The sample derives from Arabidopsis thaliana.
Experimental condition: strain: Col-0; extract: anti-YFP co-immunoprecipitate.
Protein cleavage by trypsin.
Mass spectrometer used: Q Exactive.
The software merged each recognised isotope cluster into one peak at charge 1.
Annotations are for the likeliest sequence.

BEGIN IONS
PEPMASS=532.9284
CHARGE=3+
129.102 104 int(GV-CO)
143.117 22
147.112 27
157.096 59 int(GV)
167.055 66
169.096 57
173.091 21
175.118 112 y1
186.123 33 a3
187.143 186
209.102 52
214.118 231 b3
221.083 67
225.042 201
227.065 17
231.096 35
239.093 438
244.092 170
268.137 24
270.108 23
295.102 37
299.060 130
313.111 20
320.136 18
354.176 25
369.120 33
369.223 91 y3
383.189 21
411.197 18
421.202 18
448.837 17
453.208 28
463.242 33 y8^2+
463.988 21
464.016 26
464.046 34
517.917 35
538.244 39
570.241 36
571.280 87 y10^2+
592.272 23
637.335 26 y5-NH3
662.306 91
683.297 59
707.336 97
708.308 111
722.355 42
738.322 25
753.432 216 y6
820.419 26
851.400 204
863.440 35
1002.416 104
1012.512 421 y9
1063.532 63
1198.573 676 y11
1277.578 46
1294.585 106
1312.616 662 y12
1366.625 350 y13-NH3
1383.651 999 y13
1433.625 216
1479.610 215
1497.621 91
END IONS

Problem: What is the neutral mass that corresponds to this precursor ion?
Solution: It comes to 1595.763 Da, via (m/z − 1.00728) × 3.

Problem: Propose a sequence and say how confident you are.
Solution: GGVANGESGDVERPPR (confident, 99%)